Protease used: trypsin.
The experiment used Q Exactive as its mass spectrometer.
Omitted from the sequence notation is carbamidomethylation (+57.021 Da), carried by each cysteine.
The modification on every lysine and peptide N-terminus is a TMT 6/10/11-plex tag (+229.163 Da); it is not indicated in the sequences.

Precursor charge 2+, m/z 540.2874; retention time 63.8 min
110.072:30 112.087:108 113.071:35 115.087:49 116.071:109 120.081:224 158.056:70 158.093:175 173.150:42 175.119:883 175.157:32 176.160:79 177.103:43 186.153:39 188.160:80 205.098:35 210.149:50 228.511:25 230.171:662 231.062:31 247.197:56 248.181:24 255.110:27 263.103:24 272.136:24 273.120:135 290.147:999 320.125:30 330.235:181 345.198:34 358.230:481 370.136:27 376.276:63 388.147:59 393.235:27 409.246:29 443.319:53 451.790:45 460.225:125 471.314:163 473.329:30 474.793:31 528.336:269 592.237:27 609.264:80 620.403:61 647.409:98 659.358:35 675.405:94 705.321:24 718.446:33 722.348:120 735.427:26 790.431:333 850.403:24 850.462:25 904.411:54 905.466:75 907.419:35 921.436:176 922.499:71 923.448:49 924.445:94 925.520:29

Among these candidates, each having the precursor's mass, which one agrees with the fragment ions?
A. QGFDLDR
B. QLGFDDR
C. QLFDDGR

It is B, QLGFDDR.

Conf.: confident, 99%
Marked peaks: 112.087 [imm(R-NH3)] | 120.081 [imm(F)] | 158.093 [y1-NH3] | 175.119 [y1] | 177.103 [int. GF-CO] | 205.098 [int. GF] | 230.171 [intact tag] | 231.062 [int. DD] | 263.103 [int. FD] | 272.136 [y2-H2O] | 273.120 [y2-NH3] | 290.147 [y2] | 320.125 [int. GFD] | 330.235 [a1] | 358.230 [b1] | 388.147 [y3-NH3] | 443.319 [a2] | 471.314 [b2] | 528.336 [b3] | 592.237 [y5-NH3] | 609.264 [y5] | 647.409 [a4] | 675.405 [b4] | 705.321 [y6-NH3] | 722.348 [y6] | 790.431 [b5] | 905.466 [b6]